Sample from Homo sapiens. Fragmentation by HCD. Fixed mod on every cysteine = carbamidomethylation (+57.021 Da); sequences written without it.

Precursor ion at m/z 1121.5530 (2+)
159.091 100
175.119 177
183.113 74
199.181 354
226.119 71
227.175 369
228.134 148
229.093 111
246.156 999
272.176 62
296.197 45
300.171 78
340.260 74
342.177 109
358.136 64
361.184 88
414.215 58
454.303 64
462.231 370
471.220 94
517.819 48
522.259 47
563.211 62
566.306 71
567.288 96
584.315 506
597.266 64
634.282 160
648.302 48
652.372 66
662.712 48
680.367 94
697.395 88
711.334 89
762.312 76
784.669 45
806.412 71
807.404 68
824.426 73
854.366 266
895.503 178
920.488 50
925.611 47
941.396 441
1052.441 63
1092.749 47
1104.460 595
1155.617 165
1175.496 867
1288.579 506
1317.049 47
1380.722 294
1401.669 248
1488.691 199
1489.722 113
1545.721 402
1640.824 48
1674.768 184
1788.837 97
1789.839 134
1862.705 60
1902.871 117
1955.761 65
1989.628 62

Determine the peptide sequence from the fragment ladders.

The 2+ precursor ion, m/z 1121.5530, has neutral mass 2241.091 Da.

The y-ion series, read from the C-terminus, with a start of 19.018 (water plus a proton):
y1 175.119: +156.101 = R
y2 246.156: +71.037 = A
y3 361.184: +115.028 = D
y4 462.231: +101.047 = T
y6 634.282: +172.051 = tentatively D + G, order unknown
y8 854.366: +220.084 = tentatively G + Y, order unknown
y9 941.396: +87.030 = S
y10 1104.460: +163.064 = Y
y11 1175.496: +71.036 = A
y12 1288.579: +113.083 = L/I
y13 1401.669: +113.090 = L/I
y14 1488.691: +87.022 = S
y15 1545.721: +57.030 = G
y16 1674.768: +129.047 = E
Between the last y ion and the whole peptide (MH+): 567.33 = an unassigned stretch

b series, read from the N-terminus, beginning at a proton (1.007):
b2 227.175: +226.168 = possibly L/I + L/I
b3 340.260: +113.085 = L/I
b4 454.303: +114.043 = N
b6 697.395: +243.092 = tentatively D + Q, or E + N, or G + W, order unknown

Given the precursor mass, the b ion at 454.303 and the y ion at 1674.768 break bonds that are 114.04 apart: N

That gives {226.168}LNNEGSLLAYS{220.084}{172.051}TDAR; these steps do not settle the rest. L is written for L/I.

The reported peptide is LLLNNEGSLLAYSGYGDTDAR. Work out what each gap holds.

226.168 = LL (calculated 226.168)
220.084 = GY (calculated 220.085)
172.051 = GD (calculated 172.048)
Whole peptide: calculated 2241.091 Da, measured 2241.091.

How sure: near certain, 99%
Ion assignments: 175.119 y1, 199.181 a2, 227.175 b2, 228.134 int. LN, 229.093 int. NN, 246.156 y2, 340.260 b3, 342.177 int. LNN, 358.136 int. NNE, 361.184 y3, 454.303 b4, 462.231 y4, 471.220 int. LNNE, 634.282 y6, 680.367 b6-NH3, 697.395 b6, 854.366 y8, 941.396 y9, 1104.460 y10, 1175.496 y11, 1288.579 y12, 1401.669 y13, 1488.691 y14, 1545.721 y15, 1674.768 y16